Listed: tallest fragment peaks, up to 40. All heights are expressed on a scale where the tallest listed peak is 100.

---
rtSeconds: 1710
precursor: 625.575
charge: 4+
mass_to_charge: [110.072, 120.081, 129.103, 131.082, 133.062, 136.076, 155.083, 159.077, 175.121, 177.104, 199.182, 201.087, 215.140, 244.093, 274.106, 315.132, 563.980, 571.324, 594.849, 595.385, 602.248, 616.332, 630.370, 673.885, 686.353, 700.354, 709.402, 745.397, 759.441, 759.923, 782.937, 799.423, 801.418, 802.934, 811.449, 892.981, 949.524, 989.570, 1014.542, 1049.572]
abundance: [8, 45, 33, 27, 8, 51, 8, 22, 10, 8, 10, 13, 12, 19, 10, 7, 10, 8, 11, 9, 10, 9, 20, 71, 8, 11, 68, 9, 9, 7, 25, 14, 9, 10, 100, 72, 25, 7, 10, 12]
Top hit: SADQAEIYGFASALRPEQKYVR
Est. probability: 0.99
PTMs: none
Formula: C111H171N31O35
Monoisotopic mass: 2498.2554 Da
Share of listed intensity explained: 76%
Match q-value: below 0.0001
Measured neutral mass: 2498.271 Da
What each peak is:
- y14^2, 811.449
- y15^2, 892.981
- y11^2, 673.885
- y12^2, 709.402
- imm(Y), 136.076
- imm(F), 120.081
- a2, 131.082
- y13^2, 782.937
- y16^2, 949.524
- b2, 159.077
- y10^2, 630.370
- DQ internal, 244.093
- AE internal, 201.087
- y18^2, 1049.572
- y9^2, 594.849
- b6, 602.248
- y14-17^2, 802.934
- y1, 175.121
- b3, 274.106
- PEQKYV internal, 745.397
- ADQ internal, 315.132

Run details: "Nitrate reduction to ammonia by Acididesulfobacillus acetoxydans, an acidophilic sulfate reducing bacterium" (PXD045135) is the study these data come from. The sample was obtained from Acididesulfobacillus acetoxydans. Recorded for this sample: strain: DSM 29876; material: cells; medium: anoxic basal medium with glycerol and yeast extract; time: mid-exponential phase; treatment: sulfate as electron acceptor (20 mM sulfate). Proteolysis: trypsin. Instrument = Orbitrap Exploris 480; fragmentation = HCD.